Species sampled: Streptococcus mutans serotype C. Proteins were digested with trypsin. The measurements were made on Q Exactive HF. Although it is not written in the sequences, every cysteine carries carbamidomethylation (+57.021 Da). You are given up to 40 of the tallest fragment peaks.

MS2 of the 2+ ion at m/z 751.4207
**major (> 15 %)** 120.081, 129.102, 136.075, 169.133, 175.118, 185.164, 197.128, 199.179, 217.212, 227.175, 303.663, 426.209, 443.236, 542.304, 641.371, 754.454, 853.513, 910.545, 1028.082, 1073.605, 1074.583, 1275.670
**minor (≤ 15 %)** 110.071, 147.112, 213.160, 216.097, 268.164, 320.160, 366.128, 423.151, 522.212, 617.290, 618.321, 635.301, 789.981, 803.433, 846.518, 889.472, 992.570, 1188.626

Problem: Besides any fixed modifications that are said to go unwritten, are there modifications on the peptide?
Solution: Modifications to report: none.

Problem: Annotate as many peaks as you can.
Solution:
175.12  y1 +R
443.24  y4 +PGN
542.30  y5 +V
641.37  y6 +V
754.45  y7 +L
910.55  y9 +GV
1073.61  y10 +Y
1188.63  y11 +D
1275.67  y12 +S
227.18  b2 +LL
426.21  y4-NH3
199.18  a2
169.13  int VP-CO
185.16  int VL-CO
197.13  int VP
213.16  int VL
320.16  int YGV
366.13  int SDY
423.15  int SDYG
136.08  Y immonium

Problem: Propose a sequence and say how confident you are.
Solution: LLSDYGVLVVPGNR, 0.99